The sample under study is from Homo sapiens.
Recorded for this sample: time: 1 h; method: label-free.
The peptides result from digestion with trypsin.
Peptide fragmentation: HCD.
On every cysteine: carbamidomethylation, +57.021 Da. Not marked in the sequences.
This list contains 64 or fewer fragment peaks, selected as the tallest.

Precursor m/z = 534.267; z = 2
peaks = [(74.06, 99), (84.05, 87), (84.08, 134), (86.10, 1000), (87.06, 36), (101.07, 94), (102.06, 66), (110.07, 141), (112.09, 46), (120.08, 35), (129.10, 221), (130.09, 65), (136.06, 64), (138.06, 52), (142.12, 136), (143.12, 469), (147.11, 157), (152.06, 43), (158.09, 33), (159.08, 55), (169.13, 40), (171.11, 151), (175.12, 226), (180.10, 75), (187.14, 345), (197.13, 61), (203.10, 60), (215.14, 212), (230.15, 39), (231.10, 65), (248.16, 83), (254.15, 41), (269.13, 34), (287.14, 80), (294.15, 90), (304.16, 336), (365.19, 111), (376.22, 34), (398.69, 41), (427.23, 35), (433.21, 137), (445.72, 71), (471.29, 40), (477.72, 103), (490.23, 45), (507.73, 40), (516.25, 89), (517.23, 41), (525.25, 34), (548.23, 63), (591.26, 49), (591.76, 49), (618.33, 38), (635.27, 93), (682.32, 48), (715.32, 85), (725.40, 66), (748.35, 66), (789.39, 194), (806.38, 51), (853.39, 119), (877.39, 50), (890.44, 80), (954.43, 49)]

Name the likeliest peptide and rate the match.
ITGNM[Oxidation]GLAM[Oxidation]K
Probability correct: 0.99
Also possible: -

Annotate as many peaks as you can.
| m/z | ion |
|---|---|
| 86.10 | Imm-L/I |
| 187.14 | a2 |
| 129.10 | y1-H2O |
| 215.14 | b2 |
| 789.39 | y8-CH4SO |
| 147.11 | y1 |
| 84.08 | Imm-K-NH3 |
| 853.39 | y8 |
| 365.19 | y3 |
| 477.72 | y9++ |
| 74.06 | Imm-T |
| 294.15 | y2 |
| 445.72 | y9-CH4SO++ |
| 130.09 | y1-NH3 |
| 197.13 | b2-H2O |
| 682.32 | y6 |
| 398.69 | y7++ |
| 254.15 | b3-H2O |
| 471.29 | y5-CH4SO |
| 230.15 | y2-CH4SO |
| 618.33 | y6-CH4SO |
| 87.06 | Imm-N |